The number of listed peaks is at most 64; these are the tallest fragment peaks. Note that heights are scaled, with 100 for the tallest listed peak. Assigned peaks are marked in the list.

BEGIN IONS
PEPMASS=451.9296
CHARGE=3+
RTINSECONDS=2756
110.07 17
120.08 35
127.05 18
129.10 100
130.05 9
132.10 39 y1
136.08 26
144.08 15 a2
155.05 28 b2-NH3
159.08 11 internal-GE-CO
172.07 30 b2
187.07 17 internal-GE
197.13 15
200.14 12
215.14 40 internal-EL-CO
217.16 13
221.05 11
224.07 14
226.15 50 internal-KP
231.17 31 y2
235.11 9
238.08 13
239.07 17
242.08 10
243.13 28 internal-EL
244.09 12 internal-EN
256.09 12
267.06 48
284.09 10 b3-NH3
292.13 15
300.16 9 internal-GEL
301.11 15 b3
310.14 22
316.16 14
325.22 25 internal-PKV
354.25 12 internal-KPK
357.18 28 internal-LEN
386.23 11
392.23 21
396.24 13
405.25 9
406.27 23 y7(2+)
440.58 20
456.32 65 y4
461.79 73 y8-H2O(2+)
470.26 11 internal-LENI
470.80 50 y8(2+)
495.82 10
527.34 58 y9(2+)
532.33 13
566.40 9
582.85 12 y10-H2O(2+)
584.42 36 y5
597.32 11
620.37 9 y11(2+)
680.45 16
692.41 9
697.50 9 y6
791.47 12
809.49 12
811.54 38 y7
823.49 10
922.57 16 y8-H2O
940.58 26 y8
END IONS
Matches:
- NGELENIKPKVI (prob. 99%)
Intensity explained: 58%; Bond coverage: 10 of 11; Protein match: Platelet-activating factor acetylhydrolase IB subunit alpha2 (PAFAH1B2, P68402); Neutral mass: 1352.767 Da

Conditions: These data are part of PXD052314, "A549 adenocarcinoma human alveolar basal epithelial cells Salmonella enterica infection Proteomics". Species in the dataset: Escherichia coli and Homo sapiens. Sample details: strain: A549; material: cells. Peptides analyzed as is, no protease digest. Instrument: Orbitrap Exploris 480, HCD.